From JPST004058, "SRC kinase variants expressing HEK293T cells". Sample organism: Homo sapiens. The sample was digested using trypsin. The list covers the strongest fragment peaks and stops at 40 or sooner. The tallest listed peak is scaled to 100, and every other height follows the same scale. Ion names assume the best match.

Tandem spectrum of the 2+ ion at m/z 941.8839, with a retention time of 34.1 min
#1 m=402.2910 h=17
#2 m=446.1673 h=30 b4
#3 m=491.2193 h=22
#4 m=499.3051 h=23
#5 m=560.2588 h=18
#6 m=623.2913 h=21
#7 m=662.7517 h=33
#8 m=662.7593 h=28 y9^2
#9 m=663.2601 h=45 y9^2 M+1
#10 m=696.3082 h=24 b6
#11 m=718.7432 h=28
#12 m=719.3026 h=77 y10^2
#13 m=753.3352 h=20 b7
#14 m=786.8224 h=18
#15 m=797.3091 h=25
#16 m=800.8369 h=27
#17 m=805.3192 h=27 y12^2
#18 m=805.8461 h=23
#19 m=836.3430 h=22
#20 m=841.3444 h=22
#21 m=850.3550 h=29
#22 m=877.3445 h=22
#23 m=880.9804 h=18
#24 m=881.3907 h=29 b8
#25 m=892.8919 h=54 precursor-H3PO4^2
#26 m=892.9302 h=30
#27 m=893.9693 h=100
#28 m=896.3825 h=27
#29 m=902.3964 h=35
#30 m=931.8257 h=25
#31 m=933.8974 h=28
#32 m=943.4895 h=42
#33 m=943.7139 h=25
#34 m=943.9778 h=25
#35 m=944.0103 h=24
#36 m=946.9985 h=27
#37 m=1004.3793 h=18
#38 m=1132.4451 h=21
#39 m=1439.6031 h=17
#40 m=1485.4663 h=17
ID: IC[Carbamidomethyl]GDIHGQY[Phospho]Y[Phospho]DLLR
Confidence: 90%
Modified residues: carbamidomethylation on C2, phosphorylation on Y9 and phosphorylation on Y10
Mass error: +0.6 ppm
Explained intensity: 29%
Bonds covered: 6 of 13
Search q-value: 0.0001
Order not fixed by the main ion series: I1-C2, G3-D4, Y9-R14